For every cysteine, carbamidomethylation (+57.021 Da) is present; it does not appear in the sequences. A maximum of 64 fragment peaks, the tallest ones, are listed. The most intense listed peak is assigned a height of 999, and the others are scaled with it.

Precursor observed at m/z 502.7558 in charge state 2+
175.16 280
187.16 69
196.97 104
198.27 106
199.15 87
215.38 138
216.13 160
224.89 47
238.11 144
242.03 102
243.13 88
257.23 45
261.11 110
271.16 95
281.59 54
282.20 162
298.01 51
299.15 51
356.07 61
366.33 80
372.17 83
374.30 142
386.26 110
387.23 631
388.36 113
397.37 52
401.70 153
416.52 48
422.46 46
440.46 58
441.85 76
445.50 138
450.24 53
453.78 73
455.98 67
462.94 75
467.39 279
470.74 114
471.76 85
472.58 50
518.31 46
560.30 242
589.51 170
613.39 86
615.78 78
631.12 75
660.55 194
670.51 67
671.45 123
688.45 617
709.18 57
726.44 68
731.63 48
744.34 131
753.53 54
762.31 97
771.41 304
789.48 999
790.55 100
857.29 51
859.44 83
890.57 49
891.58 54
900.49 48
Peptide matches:
1) SQTQADLNK: 0.99
PTMs: none
Formula: C40H69N13O17
Calculated monoisotopic mass: 1003.4934 Da
Precursor mass error: +3.6 ppm
Explained intensity: 37%
Bonds covered: 5 of 8
Taxon: Bos taurus
Precursor neutral mass: 1003.497 Da
Marked peaks:
175.16 280 n/a
187.16 69 n/a
196.97 104 n/a
198.27 106 n/a
199.15 87 n/a
215.38 138 n/a
216.13 160 b2
224.89 47 n/a
238.11 144 n/a
242.03 102 n/a
243.13 88 n/a
257.23 45 n/a
261.11 110 y2
271.16 95 n/a
281.59 54 n/a
282.20 162 n/a
298.01 51 n/a
299.15 51 b3-H2O
356.07 61 n/a
366.33 80 n/a
372.17 83 n/a
374.30 142 y3
386.26 110 n/a
387.23 631 n/a
388.36 113 n/a
397.37 52 n/a
401.70 153 n/a
416.52 48 n/a
422.46 46 n/a
440.46 58 n/a
441.85 76 n/a
445.50 138 n/a
450.24 53 n/a
453.78 73 n/a
455.98 67 n/a
462.94 75 n/a
467.39 279 n/a
470.74 114 n/a
471.76 85 n/a
472.58 50 n/a
518.31 46 n/a
560.30 242 y5
589.51 170 n/a
613.39 86 b6-H2O
615.78 78 n/a
631.12 75 n/a
660.55 194 n/a
670.51 67 n/a
671.45 123 n/a
688.45 617 y6
709.18 57 n/a
726.44 68 b7-H2O
731.63 48 n/a
744.34 131 b7
753.53 54 n/a
762.31 97 n/a
771.41 304 y7-H2O
789.48 999 y7
790.55 100 y7 M+1
857.29 51 n/a
859.44 83 n/a
890.57 49 n/a
891.58 54 n/a
900.49 48 y8-NH3

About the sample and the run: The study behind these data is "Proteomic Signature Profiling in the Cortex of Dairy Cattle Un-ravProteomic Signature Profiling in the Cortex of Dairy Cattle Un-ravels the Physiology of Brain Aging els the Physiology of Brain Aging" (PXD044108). Organism(s): Bos taurus. Recorded for this sample: material: brain cortex; health: healthy; treatment: adult (7-12 years). The digest was prepared with trypsin. Instrument: LTQ Orbitrap (fragmentation by CID). Expect fragment mass errors of up to 0.5 m/z.